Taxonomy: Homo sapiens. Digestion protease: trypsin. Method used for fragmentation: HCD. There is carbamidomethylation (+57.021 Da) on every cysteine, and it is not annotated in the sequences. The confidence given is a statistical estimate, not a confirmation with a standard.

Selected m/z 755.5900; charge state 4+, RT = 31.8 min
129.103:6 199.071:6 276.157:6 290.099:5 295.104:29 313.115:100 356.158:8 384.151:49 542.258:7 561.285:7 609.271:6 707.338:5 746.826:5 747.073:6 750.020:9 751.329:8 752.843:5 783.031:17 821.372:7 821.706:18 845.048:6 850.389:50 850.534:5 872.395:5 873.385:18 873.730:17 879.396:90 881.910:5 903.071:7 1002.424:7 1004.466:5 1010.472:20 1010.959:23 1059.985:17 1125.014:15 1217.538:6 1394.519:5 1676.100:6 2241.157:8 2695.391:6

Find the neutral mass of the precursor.
3018.331 Da. Working: subtract the proton mass 1.00728 from the m/z, then multiply by 4.

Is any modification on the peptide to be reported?
Yes, report cyclisation to pyroglutamate on the N-terminus.

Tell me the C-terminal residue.
That is lysine (K).

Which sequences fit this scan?
[-17.0265]-QSNASSDVEVEEKETSVSKEDTDHEEK
How sure: 90%

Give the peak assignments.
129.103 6 y1-H2O
199.071 6 b2
276.157 6 y2
290.099 5 internal SSD
295.104 29 b3-H2O
313.115 100 b3
356.158 8 a4
384.151 49 b4
542.258 7 y4
561.285 7 ?
609.271 6 y10++
707.338 5 ?
746.826 5 ?
747.073 6 ?
750.020 9 y19+++
751.329 8 parent-NH3++++
752.843 5 y13++
783.031 17 y20+++
821.372 7 y21+++
821.706 18 y21+++ M+1
845.048 6 ?
850.389 50 y22+++
850.534 5 ?
872.395 5 b24+++
873.385 18 ?
873.730 17 ?
879.396 90 y23+++
881.910 5 ?
903.071 7 y24+++
1002.424 7 ?
1004.466 5 ?
1010.472 20 y17++
1010.959 23 ?
1059.985 17 y18++
1125.014 15 ?
1217.538 6 y10
1394.519 5 ?
1676.100 6 ?
2241.157 8 ?
2695.391 6 ?

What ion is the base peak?
At m/z 313.115: b3, corresponding to the first 3 residues (QSN), charge 1+.

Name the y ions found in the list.
y2, y4, y10, y13, y17, y18, y19, y20, y21, y22, y23 and y24.